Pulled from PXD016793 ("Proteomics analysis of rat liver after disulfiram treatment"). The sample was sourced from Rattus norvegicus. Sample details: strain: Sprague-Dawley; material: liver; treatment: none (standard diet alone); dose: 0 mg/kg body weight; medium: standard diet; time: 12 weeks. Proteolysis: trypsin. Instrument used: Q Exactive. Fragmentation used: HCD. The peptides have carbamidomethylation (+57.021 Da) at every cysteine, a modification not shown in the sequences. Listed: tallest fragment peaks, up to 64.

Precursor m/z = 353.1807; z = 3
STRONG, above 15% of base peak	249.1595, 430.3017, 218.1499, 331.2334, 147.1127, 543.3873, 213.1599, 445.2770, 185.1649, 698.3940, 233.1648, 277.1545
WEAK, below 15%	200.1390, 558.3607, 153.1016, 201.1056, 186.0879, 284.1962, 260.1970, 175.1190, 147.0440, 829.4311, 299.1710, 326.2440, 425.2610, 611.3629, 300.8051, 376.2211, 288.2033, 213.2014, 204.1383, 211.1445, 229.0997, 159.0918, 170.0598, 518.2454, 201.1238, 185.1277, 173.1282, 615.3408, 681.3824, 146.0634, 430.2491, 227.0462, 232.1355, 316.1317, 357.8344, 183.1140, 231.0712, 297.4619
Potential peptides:
  MPMSSVHLR, probability 0.90
Mods: none; Formula: C44H76N14O12S2; Calculated monoisotopic mass: 1056.5209 Da; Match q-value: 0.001; Protein match: Aldehyde oxidase 1 (Aox1, Q9Z0U5); Protein positions: 1060-1068; Neutral mass: 1056.520 Da; Residues the ladder does not order: M1-P2, S5-V6
Annotation:
  175.1190 y1
  288.2033 y2
  425.2610 y3
  611.3629 y5
  698.3940 y6
  829.4311 y7
  229.0997 b2
  201.1056 a2